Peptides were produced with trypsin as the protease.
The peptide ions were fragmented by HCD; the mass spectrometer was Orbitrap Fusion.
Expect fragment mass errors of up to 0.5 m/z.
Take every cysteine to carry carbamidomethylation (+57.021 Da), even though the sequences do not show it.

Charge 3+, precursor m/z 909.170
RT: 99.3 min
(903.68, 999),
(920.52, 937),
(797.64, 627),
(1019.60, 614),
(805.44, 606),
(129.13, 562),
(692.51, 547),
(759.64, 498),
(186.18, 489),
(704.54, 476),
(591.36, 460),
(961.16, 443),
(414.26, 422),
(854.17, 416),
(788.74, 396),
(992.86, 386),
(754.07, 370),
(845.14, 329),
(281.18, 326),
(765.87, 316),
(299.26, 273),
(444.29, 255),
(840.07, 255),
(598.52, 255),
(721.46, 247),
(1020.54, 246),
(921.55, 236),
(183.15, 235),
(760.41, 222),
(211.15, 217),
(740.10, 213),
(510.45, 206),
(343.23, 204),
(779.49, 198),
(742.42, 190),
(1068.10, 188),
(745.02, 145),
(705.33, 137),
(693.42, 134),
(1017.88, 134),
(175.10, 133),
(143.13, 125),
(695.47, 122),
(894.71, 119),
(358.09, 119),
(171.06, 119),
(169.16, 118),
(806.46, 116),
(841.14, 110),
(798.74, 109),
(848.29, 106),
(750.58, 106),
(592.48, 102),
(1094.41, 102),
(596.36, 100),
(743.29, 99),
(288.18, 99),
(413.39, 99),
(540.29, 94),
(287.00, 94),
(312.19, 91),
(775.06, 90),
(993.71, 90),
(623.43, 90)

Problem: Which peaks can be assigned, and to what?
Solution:
b2-NH3 169.16
y1 175.10
b2 186.18
b3 299.26
y3 343.23
b4 414.26
y4 444.29
y9++ 510.45
b6-H2O 540.29
y5 591.36
y5 iso1 592.48
b12++ 598.52
y6 692.51
y6 iso1 693.42
b14-H2O++ 695.47
b14++ 704.54
b8 742.42
b8 iso1 743.29
b15-H2O++ 745.02
b15++ 754.07
y14++ 765.87
b16++ 797.64
y7 805.44
y7 iso1 806.46
b17++ 854.17
b18-H2O++ 894.71
b18++ 903.68
y8 920.52
y8 iso1 921.55
b19++ 961.16
y18++ 992.86
b20++ 1017.88
y9 1019.60
y9 iso1 1020.54
b21++ 1068.10

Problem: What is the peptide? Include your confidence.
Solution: GKLDGSAIRVPTPDVSLVDLTFTPAR - almost certain, 99%

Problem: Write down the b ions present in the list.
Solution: b2, b3, b4, b8, b12, b14, b15, b16, b17, b18, b19, b20 and b21.

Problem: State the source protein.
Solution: Type I glyceraldehyde-3-phosphate dehydrogenase (gap, A0ABU5LNN3, Sphingomonas sanguinis), residues 226 to 251 (not unique: other genes encoding it, 1).

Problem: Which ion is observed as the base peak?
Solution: That's b18++ at m/z 903.68, in other words the first 18 residues (GKLDGSAIRVPTPDVSLV), charge 2+.